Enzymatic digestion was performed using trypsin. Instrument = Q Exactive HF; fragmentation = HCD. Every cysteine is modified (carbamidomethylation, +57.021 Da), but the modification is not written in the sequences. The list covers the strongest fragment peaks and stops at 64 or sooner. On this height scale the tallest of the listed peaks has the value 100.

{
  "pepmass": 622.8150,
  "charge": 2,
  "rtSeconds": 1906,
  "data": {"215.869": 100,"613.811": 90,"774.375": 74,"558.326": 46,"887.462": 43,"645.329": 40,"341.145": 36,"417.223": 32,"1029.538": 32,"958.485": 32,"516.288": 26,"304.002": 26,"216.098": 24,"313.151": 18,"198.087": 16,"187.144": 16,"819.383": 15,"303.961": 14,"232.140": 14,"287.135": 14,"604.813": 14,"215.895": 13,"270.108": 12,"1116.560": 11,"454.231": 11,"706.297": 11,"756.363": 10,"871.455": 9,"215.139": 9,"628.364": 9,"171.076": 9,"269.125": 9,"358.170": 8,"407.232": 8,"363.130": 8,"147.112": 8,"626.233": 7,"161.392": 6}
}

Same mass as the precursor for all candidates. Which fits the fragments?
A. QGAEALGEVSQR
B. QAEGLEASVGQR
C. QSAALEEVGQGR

C = QSAALEEVGQGR.

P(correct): 99%
Assignments: 198.09: b2-H2O, 216.10: b2, 232.14: y2, 269.13: b3-H2O, 270.11: b3-NH3, 287.14: b3, 341.15: b4-NH3, 358.17: b4, 417.22: y4, 454.23: b5-NH3, 516.29: y5, 613.81: prec-H2O++, 645.33: y6, 756.36: y7-H2O, 774.38: y7, 887.46: y8, 958.49: y9, 1029.54: y10, 1116.56: y11